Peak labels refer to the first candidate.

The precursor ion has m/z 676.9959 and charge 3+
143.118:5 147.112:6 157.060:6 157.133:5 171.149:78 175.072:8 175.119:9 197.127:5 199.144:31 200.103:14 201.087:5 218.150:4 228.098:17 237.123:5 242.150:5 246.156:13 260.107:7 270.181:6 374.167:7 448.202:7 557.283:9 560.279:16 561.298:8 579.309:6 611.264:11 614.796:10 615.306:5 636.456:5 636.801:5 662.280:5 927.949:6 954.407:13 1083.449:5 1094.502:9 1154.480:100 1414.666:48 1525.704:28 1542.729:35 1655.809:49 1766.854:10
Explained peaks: 1655.81 (y15); 1414.67 (y13); 1542.73 (y14); 1525.70 (y14-NH3); 228.10 (b3-H2O); 1766.85 (y16-NH3); 614.80 (y12^2+); 557.28 (y11^2+); 175.07 (b2); 374.17 (b4); 147.11 (y1); 927.95 (y17^2+); 157.06 (b2-H2O); 615.31 (b6); 218.15 (y2)
Top hit: SSAQLQWDAEGPARNEAAK (prob. 0.90)
Formula: C85H133N27O31
Calculated mass: 2027.9661 Da
Mass error: -0.1 ppm
Share of listed intensity explained: 40%
Protein: Pre-rRNA-processing protein pro-1 (pro-1, Q22006)
Residues: 404-422
Observed mass: 2027.966 Da
Order not shown by the fragments: A3-Q4, A9-A17

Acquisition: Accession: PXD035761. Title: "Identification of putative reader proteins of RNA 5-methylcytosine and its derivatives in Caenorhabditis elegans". The origin of the sample is Caenorhabditis elegans. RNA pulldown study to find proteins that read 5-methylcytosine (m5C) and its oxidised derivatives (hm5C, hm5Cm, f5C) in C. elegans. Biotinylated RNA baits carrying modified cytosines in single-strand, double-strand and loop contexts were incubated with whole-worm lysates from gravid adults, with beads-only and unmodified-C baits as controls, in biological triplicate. Sample details: material: whole worm lysate, RNA bait pulldown; time: gravid adult; medium: NGM plates with E. coli HB101. The peptides come from proteins digested with trypsin. Spectra from Q Exactive. Note that fragments of known charge are reported as if singly charged.